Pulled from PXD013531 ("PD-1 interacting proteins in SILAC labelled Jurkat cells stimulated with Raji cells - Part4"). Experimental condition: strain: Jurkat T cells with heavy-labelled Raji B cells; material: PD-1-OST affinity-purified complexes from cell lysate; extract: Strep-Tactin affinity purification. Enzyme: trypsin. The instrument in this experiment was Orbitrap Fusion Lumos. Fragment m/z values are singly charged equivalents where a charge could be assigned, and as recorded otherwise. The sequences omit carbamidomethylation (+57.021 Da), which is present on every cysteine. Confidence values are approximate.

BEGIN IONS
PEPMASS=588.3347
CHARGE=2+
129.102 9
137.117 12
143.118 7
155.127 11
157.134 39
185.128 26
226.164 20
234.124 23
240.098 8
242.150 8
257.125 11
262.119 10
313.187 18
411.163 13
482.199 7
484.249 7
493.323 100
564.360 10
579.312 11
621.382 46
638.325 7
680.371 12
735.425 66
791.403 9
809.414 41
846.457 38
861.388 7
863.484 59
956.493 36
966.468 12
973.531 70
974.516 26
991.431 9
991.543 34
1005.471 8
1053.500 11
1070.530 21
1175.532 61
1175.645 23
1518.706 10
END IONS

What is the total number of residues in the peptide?
The peptide has 12 residues.

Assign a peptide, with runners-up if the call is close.
ALQQNGAPGIAK(+8)
Estimated confidence: confident

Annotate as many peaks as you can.
y1-H2O: 137.12
y1: 155.13
a2: 157.13
b2: 185.13
y2: 226.16
internal LQ: 242.15
internal QQ: 257.13
b3: 313.19
internal LQQN: 484.25
y5: 493.32
y6: 564.36
y7: 621.38
y8: 735.43
y9-NH3: 846.46
y9: 863.48
y10-NH3: 974.52
y10: 991.54

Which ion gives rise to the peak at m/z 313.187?
m/z 313.187 is due to b3, that is, the first 3 residues (ALQ), charge 1+.

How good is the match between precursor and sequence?
The mass error is -0.1 ppm, as the calculated m/z is 588.3348.